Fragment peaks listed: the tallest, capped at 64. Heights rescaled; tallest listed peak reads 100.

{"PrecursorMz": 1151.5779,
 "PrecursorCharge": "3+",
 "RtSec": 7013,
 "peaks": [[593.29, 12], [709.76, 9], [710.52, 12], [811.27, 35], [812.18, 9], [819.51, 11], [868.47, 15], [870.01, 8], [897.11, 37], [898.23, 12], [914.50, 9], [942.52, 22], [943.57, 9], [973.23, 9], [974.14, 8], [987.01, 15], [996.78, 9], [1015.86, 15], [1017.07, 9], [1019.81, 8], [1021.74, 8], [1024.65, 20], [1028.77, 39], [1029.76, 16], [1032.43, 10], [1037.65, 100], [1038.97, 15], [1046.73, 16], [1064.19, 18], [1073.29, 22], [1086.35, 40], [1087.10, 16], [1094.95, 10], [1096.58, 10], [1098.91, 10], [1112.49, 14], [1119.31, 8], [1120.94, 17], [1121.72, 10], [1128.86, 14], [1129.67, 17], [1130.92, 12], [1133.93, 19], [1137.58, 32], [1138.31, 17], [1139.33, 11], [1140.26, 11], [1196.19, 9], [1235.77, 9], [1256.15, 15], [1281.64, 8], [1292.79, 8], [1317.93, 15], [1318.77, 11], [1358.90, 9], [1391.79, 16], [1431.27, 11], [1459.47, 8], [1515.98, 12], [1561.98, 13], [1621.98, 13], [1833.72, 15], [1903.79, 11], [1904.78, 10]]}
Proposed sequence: [TMT6plex]-TPSQEGLPLEHMAGDQC[Nethylmaleimide]IQEDLLGLTFR 90%
PTMs: a TMT 6/10/11-plex tag on the N-terminus and N-ethylmaleimide on C17 | Calculated monoisotopic mass: 3451.6955 Da | Matched intensity: 27% | Backbone bonds with an ion: 9 of 27 | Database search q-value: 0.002 | Protein match: tRNA (uracil-5-)-methyltransferase homolog A (Trmt2a, Q8BNV1) | Protein positions: 366-393 | Precursor neutral mass: 3451.712 Da | Order taken from the database: P2-L7, P8-E10, H11-M12, A13-D15, Q16-D21, T26-R28
Peak assignments:
m/z 1086.35: y18++
m/z 897.11: b15++
m/z 811.27: b13++ or b6-H2O
m/z 942.52: b7
m/z 1256.15: y21++
m/z 1317.93: b21++
m/z 1561.98: y27++
m/z 1515.98: b25++
m/z 593.29: y5
m/z 1903.79: y16
m/z 819.51: y7
m/z 1904.78: y16 M+1
m/z 914.50: a7
m/z 943.57: b7 M+1
m/z 1281.64: b10
m/z 1459.47: b24++
m/z 870.01: y22-NH3+++

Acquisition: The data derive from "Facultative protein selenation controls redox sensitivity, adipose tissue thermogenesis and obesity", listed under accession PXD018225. organism=Mus musculus. The peptides come from proteins digested with trypsin. Acquisition: CID on LTQ Orbitrap Velos. Fragments were measured at unit resolution, so match them within 0.5 m/z.